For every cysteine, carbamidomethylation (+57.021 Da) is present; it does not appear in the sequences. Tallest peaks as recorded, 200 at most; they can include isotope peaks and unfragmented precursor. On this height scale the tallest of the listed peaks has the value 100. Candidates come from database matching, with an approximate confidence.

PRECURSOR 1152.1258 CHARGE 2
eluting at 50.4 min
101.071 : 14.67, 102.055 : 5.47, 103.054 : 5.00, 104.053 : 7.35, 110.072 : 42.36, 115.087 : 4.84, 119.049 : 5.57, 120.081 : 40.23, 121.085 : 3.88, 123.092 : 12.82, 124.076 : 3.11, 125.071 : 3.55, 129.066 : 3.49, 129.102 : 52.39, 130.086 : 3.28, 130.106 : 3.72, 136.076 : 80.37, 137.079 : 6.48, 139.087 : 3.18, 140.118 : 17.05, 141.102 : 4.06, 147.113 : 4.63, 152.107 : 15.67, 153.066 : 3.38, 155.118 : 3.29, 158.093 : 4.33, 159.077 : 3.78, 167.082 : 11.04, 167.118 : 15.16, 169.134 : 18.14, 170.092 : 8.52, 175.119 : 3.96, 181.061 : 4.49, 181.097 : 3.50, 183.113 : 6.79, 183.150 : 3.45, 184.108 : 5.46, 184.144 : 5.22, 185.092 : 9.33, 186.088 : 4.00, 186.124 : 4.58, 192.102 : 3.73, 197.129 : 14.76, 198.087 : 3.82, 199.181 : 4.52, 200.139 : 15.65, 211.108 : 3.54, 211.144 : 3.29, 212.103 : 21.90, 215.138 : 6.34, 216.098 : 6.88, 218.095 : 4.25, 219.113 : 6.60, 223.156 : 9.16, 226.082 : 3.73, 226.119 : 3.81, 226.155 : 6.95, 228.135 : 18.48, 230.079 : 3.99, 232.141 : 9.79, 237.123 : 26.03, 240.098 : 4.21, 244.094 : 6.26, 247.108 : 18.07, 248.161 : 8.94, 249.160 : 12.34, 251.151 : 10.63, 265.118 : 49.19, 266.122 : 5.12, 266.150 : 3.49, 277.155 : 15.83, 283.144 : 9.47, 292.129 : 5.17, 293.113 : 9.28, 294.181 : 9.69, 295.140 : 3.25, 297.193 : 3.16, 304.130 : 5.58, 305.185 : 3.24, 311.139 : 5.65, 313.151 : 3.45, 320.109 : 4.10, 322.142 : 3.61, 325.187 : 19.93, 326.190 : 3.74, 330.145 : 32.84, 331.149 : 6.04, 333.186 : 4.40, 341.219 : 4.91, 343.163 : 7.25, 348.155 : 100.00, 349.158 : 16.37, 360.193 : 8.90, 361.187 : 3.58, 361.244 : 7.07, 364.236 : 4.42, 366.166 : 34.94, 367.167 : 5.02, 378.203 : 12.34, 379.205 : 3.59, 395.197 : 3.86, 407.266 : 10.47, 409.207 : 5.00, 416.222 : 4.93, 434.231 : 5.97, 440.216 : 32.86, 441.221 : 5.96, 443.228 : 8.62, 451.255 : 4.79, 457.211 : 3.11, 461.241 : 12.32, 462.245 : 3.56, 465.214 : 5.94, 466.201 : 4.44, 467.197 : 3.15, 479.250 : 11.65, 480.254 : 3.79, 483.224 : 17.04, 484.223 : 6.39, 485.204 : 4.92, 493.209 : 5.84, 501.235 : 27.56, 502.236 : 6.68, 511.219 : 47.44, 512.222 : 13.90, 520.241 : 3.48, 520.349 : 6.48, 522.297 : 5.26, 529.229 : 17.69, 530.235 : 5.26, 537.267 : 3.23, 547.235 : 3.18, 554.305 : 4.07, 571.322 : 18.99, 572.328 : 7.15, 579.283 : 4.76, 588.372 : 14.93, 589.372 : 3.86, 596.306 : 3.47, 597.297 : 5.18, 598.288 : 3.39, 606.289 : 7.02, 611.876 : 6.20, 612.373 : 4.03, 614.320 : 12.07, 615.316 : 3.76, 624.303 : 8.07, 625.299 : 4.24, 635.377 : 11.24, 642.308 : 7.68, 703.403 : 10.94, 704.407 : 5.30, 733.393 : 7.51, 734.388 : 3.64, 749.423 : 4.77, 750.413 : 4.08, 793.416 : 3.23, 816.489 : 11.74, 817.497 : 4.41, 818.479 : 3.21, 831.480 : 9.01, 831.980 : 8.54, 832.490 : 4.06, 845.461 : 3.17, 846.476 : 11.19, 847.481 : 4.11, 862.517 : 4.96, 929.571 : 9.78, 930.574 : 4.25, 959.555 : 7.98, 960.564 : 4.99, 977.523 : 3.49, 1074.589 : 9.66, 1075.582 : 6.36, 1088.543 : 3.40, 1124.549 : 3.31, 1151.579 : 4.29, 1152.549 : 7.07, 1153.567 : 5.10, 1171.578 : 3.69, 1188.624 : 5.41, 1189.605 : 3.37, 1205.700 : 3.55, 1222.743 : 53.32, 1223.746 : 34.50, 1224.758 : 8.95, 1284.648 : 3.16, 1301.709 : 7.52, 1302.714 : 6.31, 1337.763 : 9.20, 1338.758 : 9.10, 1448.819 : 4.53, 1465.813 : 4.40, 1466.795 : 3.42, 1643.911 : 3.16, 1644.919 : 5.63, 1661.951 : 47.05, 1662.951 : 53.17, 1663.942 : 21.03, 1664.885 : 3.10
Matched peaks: 147.113 = y1 +K, 248.161 = y2 +T, 361.244 = y3 +L, 588.372 = y5 +NL, 703.403 = y6 +D, 816.489 = y7 +L, 929.571 = y8 +L, 1222.743 = y10 +PK[+68.0262], 611.876 = y10²⁺, 1337.763 = y11 +D, 1661.951 = y14 +PVQ, 831.480 = y14²⁺, 265.118 = b2 +YT, 366.166 = b3 +T, 529.229 = b4 +Y, 642.308 = b5 +I, 129.102 = y1-H2O, 130.086 = y1-NH3, 1644.919 = y14-NH3, 247.108 = b2-H2O, 348.155 = b3-H2O, 511.219 = b4-H2O, 624.303 = b5-H2O, 237.123 = a2, 501.235 = a4, 614.320 = a5, 325.187 = internal PVQ, 341.219 = internal NLL, 343.163 = internal VQD, 360.193 = internal TYI-H2O, 378.203 = internal TYI, 407.266 = internal PK[+68.0262]L, 409.207 = internal DPK[+68.0262], 440.216 = internal PVQD, 479.250 = internal TTYI, 520.349 = internal PK[+68.0262]LL, 537.267 = internal QDPK[+68.0262], 635.377 = internal PK[+68.0262]LLD, 733.393 = internal PVQDPK[+68.0262], 749.423 = internal PK[+68.0262]LLDN, 101.071 = Imm-Q, 136.076 = Imm-Y, 130.106 = y1-H2O+i, 137.079 = Imm-Y+i, 266.122 = b2+i, 326.190 = internal PVQ+i, 349.158 = b3-H2O+i, 367.167 = b3+i, 379.205 = internal TYI+i, 441.221 = internal PVQD+i, 480.254 = internal TTYI+i, 502.236 = a4+i, 512.222 = b4-H2O+i, 530.235 = b4+i, 589.372 = y5+i, 612.373 = y10²⁺+i, 704.407 = y6+i, 817.497 = y7+i, 831.980 = y14²⁺+i, 930.574 = y8+i, 1223.746 = y10+i, 1224.758 = y10+2i, 1338.758 = y11+i, 1662.951 = y14+i, 1663.942 = y14+2i
Candidate: YTTYIPVQDPK[+68.0262]LLDNLLTK
Certainty: confident, 99%
Mods: crotonylation on K11
Error: -3.9 ppm
Explained intensity: 54%
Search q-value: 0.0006
Protein: ATP-dependent zinc metalloprotease FtsH (ftsH, Q8X9L0)
Protein positions: 66-84
Taxon: Escherichia coli

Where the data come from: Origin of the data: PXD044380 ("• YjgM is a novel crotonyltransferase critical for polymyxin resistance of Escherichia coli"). In terms of species, the sample is from Escherichia coli. Sample conditions: material: whole-cell protein; genotype: wild type; extract: crotonyl-lysine peptide enrichment. Proteins were digested with trypsin. The instrument was Q Exactive, and the fragmentation method was HCD.